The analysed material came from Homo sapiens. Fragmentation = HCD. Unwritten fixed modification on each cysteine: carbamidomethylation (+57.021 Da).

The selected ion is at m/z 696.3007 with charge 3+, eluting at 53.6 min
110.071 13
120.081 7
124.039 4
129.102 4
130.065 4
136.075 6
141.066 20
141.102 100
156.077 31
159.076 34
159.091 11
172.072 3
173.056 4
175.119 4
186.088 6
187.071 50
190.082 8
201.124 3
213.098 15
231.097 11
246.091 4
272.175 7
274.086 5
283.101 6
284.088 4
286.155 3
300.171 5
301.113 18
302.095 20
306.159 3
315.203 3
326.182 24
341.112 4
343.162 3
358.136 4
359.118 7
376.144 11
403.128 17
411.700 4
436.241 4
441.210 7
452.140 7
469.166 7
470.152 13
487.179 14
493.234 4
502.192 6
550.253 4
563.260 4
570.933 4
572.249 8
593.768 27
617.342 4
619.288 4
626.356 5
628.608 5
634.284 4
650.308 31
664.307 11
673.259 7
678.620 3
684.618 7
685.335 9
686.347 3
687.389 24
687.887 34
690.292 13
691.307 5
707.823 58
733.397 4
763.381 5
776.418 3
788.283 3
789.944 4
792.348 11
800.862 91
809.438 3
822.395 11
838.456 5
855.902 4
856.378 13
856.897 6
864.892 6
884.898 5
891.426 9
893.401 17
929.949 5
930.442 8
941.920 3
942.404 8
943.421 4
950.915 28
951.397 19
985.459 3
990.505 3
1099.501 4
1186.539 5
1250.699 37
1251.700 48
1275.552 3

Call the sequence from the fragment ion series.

Precursor: m/z 696.3007; charge: 3+; neutral mass: 2085.880 Da.

y-ion series, C-terminus onward, starting at 19.018 (water plus a proton):
y1 156.077: +137.059 = H
y2 213.098: +57.021 = G
y3 326.182: +113.084 = L/I
y4 441.210: +115.028 = D
y5 572.249: +131.039 = M
y6 685.335: +113.086 = L/I
y7 822.395: +137.060 = H
y8 985.459: +163.064 = Y
y9 1099.501: +114.042 = N
y10 1186.539: +87.038 = S
Delta (MH+ - last y): 900.35 = residues not identified by this step

b series, read from the N-terminus, beginning at a proton (1.007):
b 187.071: +186.064 = possibly W, or A + D, or E + G (order not shown)
b 302.095: +115.024 = D
b 359.118: +57.023 = G
b 487.179: +128.061 = Q
b 673.259: +186.080 = W
b 788.283: +115.024 = D

Between the cleavages of b 788.283 and y 1186.539, by the precursor mass: 113.07 = L/I

The steps fix [gap 186.064]DGQWDLSNYHLMDLGH, where a mass stands for residues that they leave open. L stands for leucine or isoleucine, which have the same mass.

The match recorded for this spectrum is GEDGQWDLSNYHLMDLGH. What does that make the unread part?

The gap of 186.064 is GE, calculated 186.064.
Whole peptide: calculated 2085.885 Da, measured 2085.880.

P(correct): 99%
Labelled peaks:
y1 +H 156.077
y2 +G 213.098
y3 +L 326.182
y4 +D 441.210
y5 +M 572.249
y6 +L 685.335
y7 +H 822.395
y7++ 411.700
y8 +Y 985.459
y8++ 493.234
y9 +N 1099.501
y9++ 550.253
y10 +S 1186.539
y10++ 593.768
y11++ +L 650.308
y12++ +D 707.823
y13++ +W 800.862
y14++ +Q 864.892
y15++ +G 893.401
y16++ +D 950.915
y16+++ 634.284
b2 +GE 187.071
b3 +D 302.095
b4 +G 359.118
b5 +Q 487.179
b6 +W 673.259
b7 +D 788.283
y13-NH3++ 792.348
y14-NH3++ 856.378
y15-NH3++ 884.898
y16-H2O++ 941.920
y16-NH3++ 942.404
b3-H2O 284.088
b4-H2O 341.112
b5-H2O 469.166
b5-NH3 470.152
a2 159.076
prec-H2O+++ 690.292
DG internal 173.056
GQ internal 186.088
LS internal 201.124
DGQ internal 301.113
Imm-H 110.071
Imm-Y 136.075
Imm-W 159.091